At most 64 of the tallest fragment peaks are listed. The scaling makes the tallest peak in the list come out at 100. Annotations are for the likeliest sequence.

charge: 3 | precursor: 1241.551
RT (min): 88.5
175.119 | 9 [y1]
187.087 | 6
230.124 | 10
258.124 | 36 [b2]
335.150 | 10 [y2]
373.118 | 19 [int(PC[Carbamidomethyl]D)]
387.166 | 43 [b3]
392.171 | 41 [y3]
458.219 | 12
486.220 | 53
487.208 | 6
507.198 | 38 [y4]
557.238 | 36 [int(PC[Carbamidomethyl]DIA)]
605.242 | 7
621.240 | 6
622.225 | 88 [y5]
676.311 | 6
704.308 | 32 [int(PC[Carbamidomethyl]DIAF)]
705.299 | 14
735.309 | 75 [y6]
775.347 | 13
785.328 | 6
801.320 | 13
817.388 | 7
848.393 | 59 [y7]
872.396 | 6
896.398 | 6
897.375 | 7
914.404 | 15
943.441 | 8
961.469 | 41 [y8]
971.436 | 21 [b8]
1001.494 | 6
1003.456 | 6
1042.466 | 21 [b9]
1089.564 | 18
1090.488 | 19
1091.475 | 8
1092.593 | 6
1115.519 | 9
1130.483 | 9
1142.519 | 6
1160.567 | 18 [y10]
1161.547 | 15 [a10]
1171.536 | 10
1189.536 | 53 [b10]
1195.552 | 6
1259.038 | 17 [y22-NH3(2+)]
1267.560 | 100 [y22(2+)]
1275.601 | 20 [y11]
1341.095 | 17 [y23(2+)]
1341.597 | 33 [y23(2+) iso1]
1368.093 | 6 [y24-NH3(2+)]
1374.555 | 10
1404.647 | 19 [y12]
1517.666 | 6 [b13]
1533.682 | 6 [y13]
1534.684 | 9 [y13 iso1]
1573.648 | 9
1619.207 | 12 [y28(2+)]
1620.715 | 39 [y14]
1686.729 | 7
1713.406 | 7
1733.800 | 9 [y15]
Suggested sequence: AWEVPC[Carbamidomethyl]DIAFPC[Carbamidomethyl]ATQNEISEEDAQLLIDN[Deamidated]GC[Carbamidomethyl]R (prob. 99%)
Mods: carbamidomethylation on C6, carbamidomethylation on C12, deamidation on N29 and carbamidomethylation on C31; Theoretical neutral mass: 3721.6335 Da; Bonds covered: 21 of 31; Observed mass: 3721.631 Da; Order not fixed by the main ion series: A1-W2, P5-I8, P11-A13, T14-E17, A23-Q24

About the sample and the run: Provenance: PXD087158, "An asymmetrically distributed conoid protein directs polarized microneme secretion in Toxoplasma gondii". The specimen is from Toxoplasma gondii ME49. The proteins were cleaved with trypsin.